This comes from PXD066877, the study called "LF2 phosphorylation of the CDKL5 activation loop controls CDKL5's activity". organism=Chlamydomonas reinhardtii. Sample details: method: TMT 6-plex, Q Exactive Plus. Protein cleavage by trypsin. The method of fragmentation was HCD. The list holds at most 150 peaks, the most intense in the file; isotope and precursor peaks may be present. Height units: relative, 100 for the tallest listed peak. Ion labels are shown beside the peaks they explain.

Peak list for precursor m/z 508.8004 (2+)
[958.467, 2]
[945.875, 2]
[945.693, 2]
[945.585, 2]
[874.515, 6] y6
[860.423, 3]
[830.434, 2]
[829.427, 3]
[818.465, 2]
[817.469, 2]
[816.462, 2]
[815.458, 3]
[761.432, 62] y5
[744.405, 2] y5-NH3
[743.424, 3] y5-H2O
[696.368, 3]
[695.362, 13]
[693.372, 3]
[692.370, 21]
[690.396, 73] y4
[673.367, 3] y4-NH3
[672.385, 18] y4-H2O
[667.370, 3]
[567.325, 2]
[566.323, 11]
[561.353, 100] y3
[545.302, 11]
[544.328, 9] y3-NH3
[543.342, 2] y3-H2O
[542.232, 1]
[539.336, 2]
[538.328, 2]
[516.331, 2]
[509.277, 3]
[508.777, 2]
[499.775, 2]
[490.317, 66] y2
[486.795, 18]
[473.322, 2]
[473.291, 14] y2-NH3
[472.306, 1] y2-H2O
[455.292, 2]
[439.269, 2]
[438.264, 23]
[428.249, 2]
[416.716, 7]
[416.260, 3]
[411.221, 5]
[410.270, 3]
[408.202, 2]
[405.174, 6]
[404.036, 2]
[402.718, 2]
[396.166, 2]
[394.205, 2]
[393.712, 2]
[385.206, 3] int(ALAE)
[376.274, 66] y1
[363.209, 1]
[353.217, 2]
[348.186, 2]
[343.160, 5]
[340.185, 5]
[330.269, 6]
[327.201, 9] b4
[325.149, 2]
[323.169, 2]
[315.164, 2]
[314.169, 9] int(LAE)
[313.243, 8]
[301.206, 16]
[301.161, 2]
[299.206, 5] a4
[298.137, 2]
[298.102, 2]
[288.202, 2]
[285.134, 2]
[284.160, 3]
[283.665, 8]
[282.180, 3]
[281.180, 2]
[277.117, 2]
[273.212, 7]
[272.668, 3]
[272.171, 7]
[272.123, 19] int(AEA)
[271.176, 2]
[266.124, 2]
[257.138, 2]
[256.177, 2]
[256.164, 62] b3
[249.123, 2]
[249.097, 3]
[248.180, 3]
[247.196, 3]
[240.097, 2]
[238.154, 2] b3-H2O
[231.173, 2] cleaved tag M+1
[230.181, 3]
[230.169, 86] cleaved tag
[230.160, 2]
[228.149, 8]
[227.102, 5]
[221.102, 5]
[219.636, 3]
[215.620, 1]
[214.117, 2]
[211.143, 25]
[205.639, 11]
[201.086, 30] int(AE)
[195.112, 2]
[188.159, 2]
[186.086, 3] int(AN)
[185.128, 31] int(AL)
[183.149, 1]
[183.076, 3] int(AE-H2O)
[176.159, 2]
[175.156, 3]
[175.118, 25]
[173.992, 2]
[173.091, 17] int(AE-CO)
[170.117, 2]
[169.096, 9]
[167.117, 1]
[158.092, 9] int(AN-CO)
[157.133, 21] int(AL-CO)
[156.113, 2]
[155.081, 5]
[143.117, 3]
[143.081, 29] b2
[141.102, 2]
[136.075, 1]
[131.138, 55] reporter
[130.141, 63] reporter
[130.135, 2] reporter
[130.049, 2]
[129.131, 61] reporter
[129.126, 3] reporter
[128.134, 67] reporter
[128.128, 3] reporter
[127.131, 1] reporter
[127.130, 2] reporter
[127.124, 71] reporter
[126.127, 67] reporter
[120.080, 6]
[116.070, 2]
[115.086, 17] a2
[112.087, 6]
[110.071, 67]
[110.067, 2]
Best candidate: AALAEANK[TMT6plex] (confidence 99%)
PTMs: a TMT 6/10/11-plex tag on K8
Elemental formula: C41[13C]4H78N11[15N]O14
Theoretical neutral mass: 1015.5865 Da
Explained intensity: 70%
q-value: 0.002